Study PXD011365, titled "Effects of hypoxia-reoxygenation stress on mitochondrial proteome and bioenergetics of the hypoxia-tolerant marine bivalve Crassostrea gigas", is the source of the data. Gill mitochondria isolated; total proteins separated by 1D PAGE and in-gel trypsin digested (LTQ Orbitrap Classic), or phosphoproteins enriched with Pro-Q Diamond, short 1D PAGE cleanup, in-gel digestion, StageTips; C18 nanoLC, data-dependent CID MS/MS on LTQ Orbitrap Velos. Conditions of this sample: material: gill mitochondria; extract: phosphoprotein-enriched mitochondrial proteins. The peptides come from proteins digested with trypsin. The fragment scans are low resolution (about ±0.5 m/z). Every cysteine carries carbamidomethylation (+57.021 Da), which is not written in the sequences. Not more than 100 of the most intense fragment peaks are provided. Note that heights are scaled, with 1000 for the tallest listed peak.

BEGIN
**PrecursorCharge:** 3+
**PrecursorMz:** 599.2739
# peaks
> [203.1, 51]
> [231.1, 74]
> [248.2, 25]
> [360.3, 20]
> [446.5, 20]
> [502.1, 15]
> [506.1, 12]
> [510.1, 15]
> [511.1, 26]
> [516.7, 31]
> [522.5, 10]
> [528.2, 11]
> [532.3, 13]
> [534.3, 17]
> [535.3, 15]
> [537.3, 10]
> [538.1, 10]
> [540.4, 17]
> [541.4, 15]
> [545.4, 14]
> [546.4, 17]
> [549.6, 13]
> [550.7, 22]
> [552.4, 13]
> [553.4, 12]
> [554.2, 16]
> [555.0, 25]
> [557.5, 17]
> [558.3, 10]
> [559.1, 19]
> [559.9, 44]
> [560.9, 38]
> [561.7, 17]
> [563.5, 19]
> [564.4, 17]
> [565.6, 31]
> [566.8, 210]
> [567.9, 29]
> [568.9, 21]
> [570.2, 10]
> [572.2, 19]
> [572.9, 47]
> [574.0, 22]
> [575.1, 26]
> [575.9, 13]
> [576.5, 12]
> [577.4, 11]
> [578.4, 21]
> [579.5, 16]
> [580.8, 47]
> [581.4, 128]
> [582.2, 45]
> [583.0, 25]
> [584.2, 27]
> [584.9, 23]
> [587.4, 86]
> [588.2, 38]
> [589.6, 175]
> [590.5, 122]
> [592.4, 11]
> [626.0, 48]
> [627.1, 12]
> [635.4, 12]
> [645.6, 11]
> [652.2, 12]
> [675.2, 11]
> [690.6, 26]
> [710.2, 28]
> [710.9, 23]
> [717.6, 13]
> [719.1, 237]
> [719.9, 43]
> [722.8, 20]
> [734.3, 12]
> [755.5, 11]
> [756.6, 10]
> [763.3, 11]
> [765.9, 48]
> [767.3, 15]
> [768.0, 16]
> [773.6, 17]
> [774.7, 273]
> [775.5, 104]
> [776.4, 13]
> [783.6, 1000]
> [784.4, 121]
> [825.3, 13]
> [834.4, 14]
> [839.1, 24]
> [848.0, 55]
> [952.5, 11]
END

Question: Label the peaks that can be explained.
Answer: 203.1 (a2), 248.2 (y2), 446.5 (y7^2), 581.4 (b10^2), 626.0 (y10^2), 690.6 (y11^2), 719.1 (y12^2), 774.7 (b13^2 or y13-H2O^2), 783.6 (y13^2), 848.0 (y14^2)

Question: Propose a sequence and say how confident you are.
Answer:
  TEEGETEEKKEEETK, confident